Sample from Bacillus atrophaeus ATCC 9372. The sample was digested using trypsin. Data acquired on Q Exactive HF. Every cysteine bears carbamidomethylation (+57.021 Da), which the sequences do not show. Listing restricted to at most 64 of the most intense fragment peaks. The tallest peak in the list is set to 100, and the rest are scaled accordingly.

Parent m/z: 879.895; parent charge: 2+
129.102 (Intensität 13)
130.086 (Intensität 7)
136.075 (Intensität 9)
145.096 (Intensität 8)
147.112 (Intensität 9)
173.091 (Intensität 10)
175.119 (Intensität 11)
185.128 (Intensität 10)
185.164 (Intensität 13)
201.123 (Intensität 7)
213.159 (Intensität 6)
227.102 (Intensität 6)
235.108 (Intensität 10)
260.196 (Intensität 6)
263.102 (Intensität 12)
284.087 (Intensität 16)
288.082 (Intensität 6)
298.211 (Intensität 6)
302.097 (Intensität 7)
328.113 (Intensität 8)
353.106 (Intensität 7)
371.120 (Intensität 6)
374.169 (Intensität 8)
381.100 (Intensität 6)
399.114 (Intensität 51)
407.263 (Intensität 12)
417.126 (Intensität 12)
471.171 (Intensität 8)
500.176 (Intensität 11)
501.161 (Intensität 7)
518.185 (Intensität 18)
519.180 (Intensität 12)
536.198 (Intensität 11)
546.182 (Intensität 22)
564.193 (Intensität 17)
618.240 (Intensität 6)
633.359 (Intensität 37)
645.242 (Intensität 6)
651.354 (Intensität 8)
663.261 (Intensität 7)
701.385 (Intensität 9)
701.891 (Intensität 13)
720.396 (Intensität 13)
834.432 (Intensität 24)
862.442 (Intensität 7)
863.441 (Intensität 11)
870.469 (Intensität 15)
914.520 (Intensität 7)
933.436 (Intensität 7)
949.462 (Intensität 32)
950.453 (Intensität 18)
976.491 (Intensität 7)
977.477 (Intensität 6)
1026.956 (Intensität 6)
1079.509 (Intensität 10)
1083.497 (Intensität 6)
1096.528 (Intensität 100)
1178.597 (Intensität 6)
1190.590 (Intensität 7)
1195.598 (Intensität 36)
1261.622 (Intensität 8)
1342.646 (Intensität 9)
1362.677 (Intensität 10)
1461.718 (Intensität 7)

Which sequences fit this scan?
EGDDFVFDNSPEFLK 99%

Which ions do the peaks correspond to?
ion	m/z
y1-H2O	129.102
y1-NH3	130.086
y1	147.112
int PE	227.102
int DF-CO	235.108
y2	260.196
int DF	263.102
b3-H2O	284.087
int GDD	288.082
b3	302.097
int PEF	374.169
b4-H2O	399.114
y3	407.263
b4	417.126
a5	536.198
b5-H2O	546.182
b5	564.193
y5	633.359
b6-H2O	645.242
b6	663.261
y6	720.396
y7	834.432
y8	949.462
y9-NH3	1079.509
y9	1096.528
y10	1195.598

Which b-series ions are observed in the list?
b3, b4, b5 and b6.

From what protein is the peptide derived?
IolS (BATR1942_17900, A0ABM5M2W5), residues 90 to 104.